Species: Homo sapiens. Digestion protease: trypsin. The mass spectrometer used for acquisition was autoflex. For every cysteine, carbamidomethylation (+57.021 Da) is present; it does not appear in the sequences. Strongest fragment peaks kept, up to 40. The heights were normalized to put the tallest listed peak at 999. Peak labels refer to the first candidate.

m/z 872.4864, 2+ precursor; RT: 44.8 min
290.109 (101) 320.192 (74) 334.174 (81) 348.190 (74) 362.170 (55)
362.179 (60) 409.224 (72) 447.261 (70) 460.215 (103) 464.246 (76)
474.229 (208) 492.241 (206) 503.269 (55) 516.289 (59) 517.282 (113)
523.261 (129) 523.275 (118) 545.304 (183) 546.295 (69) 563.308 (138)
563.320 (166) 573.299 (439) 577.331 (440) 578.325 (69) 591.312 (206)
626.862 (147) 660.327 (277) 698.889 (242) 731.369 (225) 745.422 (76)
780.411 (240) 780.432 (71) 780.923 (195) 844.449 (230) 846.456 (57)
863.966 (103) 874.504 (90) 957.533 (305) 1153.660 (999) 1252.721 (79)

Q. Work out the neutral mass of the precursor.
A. The neutral mass is 1742.958 Da, from (m/z − 1.00728) × 2.

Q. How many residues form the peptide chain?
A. 16 amino acid residues.

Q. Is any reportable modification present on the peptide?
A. The answer is no.

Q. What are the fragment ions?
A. 409.224 (y3), 523.275 (y4), 660.327 (y5), 731.369 (y6), 844.449 (y7), 957.533 (y8), 1153.660 (y10), 577.331 (y10²⁺), 1252.721 (y11), 626.862 (y11²⁺), 698.889 (y13²⁺), 780.432 (y14²⁺), 348.190 (b3), 492.241 (b5), 591.312 (b6), 474.229 (b5-H2O), 573.299 (b6-H2O), 320.192 (a3), 464.246 (a5), 563.320 (a6), 863.966 (parent-NH3²⁺), 334.174 (LYG internal)

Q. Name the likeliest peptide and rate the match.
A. ALYGSVPVLLAHNPHR
Confidence: 99%

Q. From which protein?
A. Neutral alpha-glucosidase AB (GANAB, Q14697), residues 294 to 309.

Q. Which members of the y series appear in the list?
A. y3, y4, y5, y6, y7, y8, y10, y11, y13 and y14.

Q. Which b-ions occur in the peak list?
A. b3, b5 and b6.